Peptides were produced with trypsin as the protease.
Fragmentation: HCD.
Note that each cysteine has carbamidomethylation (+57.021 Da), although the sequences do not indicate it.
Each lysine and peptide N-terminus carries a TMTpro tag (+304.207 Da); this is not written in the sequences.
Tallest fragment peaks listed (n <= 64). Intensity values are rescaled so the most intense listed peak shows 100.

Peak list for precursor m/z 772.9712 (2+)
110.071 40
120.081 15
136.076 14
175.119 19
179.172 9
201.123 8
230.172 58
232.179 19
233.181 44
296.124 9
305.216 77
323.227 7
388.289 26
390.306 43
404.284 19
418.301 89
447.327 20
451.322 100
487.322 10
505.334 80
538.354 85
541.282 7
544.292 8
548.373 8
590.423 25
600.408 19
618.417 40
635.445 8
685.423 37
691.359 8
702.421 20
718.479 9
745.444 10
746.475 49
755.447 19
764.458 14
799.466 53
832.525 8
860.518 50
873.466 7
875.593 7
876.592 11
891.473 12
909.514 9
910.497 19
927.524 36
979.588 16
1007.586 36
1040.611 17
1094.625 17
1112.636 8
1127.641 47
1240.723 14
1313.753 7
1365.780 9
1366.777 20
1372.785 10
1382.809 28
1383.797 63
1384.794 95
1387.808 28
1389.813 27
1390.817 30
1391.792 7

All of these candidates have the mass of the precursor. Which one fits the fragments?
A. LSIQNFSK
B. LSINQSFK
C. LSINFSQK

The answer is A, LSIQNFSK. Ion matches (b and y): 14 for A, 10 for B and 8 for C.

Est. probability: 0.99
Fragment assignments:
451.322  y1
538.354  y2
685.423  y3
799.466  y4
927.524  y5
1040.611  y6
1127.641  y7
418.301  b1
505.334  b2
618.417  b3
746.475  b4
860.518  b5
1007.586  b6
1094.625  b7
909.514  y5-H2O
910.497  y5-NH3
487.322  b2-H2O
600.408  b3-H2O
390.306  a1
590.423  a3
718.479  a4
832.525  a5
979.588  a6
764.458  precursor-NH3++
201.123  internal-SI
120.081  imm. F
305.216  tag ion